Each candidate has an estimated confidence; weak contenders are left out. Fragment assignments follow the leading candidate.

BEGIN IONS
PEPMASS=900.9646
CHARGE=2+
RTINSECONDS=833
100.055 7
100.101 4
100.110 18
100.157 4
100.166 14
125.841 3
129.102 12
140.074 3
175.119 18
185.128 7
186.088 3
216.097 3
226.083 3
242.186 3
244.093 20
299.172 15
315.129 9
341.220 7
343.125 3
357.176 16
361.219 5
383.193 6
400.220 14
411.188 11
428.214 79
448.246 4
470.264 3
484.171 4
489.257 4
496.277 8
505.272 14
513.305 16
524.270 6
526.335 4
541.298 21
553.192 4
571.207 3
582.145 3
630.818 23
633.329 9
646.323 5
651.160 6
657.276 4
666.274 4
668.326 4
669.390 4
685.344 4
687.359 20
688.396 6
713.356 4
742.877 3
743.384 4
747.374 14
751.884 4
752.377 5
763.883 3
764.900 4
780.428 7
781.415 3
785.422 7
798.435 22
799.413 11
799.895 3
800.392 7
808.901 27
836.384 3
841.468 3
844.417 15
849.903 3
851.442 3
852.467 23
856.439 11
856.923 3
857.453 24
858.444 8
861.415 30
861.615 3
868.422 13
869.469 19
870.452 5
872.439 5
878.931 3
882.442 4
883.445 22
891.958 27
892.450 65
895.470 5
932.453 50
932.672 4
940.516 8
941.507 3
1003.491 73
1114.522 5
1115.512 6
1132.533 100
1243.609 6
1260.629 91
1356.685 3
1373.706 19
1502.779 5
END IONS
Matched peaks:
mz,ion
175.119,y1+
361.219,y3+
505.272,y5+
633.329,y6+
747.374,y7+
861.415,y8+
932.453,y9+
1003.491,y10+
1132.533,y11+
1260.629,y12+
630.818,y12++
1373.706,y13+
687.359,y13++
751.884,y14++
808.901,y15++
844.417,y16++
185.128,b2+
299.172,b3+
428.214,b4+
541.298,b5+
669.390,b6+
798.435,b7+
869.469,b8+
940.516,b9+
1114.522,y11-H2O+
1115.512,y11-NH3+
1243.609,y12-NH3+
1356.685,y13-NH3+
742.877,y14-H2O++
799.895,y15-H2O++
800.392,y15-NH3++
411.188,b4-NH3+
524.270,b5-NH3+
780.428,b7-H2O+
781.415,b7-NH3+
400.220,a4+
513.305,a5+
891.958,precursor-H2O++
892.450,precursor-NH3++
186.088,AN internal
216.097,NE-CO internal
226.083,NE-H2O internal
242.186,IK internal
244.093,NE internal
315.129,ANE internal
357.176,NEI internal
743.384,y14-H2O++ isotope
Top candidate: LANEIKEAANNQGSSVR [secure]
Calculated monoisotopic mass: 1799.9126 Da; Backbone bonds with an ion: 14 of 16; From protein: Small ribosomal subunit protein uS7 (rpsG, B2UMU3); Location: 121-137; Neutral mass: 1799.915 Da; Peptide ends: one end was not made by the enzyme; Order taken from the database: G13-S14, S15-V16

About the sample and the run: The sample was obtained from Akkermansia muciniphila ATCC BAA-835. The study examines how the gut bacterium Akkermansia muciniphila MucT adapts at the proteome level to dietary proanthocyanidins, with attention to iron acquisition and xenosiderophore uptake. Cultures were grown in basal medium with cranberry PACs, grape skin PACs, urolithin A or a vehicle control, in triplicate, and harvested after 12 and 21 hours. Sample conditions: strain: MucT (ATCC BAA-835); material: cells; medium: basal medium; treatment: vehicle control; time: 21 h. Proteins were cut into peptides with trypsin. The measurements used Orbitrap Exploris 480 as the mass spectrometer and HCD for fragmentation.